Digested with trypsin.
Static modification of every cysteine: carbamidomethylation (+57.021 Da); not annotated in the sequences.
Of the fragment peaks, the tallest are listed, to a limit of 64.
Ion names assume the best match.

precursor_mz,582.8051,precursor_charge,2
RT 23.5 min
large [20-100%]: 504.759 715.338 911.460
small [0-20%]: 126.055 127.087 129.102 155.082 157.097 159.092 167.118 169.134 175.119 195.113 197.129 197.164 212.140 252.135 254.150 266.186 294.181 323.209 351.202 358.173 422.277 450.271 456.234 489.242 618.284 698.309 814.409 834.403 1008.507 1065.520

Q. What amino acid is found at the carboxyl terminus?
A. The residue is arginine (R).

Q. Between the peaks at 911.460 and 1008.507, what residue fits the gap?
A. The gap amounts to 97.047; the matching residue is proline (P) at residue mass 97.053.

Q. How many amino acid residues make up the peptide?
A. It has 11 residues.

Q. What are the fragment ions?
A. int. GP-CO (127.087), a2 (129.102), int. GP (155.082), b2 (157.097), int. PP-CO (167.118), int. PV-CO (169.134), y1 (175.119), int. PP (195.113), int. PV (197.129), int. GPP (252.135), b3 (254.150), int. PPV (294.181), a4 (323.209), b4 (351.202), y6^2 (358.173), a5 (422.277), b5 (450.271), y8^2 (456.234), y4 (489.242), y9^2 (504.759), y5 (618.284), y6-NH3 (698.309), y6 (715.338), y7 (814.409), y8 (911.460), y9 (1008.507)

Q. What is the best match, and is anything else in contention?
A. VGPPVPENAER, 0.99

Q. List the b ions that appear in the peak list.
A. b2, b3, b4 and b5.